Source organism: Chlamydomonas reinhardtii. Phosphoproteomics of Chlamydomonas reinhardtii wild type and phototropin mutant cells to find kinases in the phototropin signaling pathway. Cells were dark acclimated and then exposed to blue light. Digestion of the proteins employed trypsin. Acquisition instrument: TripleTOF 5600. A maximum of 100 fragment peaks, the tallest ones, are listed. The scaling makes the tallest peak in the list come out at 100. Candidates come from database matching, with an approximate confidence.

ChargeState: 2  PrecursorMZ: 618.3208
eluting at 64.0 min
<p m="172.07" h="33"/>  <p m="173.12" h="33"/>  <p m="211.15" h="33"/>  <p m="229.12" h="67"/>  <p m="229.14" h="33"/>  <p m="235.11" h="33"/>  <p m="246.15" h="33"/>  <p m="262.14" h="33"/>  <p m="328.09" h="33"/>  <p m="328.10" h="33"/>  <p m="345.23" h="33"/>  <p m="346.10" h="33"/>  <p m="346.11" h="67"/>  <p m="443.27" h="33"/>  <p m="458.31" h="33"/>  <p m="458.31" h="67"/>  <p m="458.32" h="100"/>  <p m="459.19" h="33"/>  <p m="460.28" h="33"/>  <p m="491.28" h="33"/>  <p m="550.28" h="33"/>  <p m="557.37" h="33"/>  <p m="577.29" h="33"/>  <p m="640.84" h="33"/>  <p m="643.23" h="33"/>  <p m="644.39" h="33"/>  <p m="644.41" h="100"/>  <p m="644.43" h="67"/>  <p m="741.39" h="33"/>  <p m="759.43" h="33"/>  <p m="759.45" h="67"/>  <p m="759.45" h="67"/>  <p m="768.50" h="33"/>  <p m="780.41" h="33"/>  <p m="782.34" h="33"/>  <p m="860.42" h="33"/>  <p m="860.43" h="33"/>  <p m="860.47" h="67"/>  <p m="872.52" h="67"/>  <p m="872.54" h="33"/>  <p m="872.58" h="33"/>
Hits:
#1 ESM(+15.99)LDSVLVAR: very strong, 99%
Modified residues: oxidation on M3; Formula: C51H90N14O19S; Matched intensity: 23%; Bonds covered: 7 of 10; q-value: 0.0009; Precursor neutral mass: 1234.627 Da; Order taken from the database: E1-M3, A10-R11
Assignments: {"246.15": "y2+", "345.23": "y3+", "458.31": "y4+", "557.37": "y5+", "644.41": "y6+", "759.43": "y7+", "872.52": "y8+", "346.10": "b3-H2O+", "459.19": "b4-H2O+"}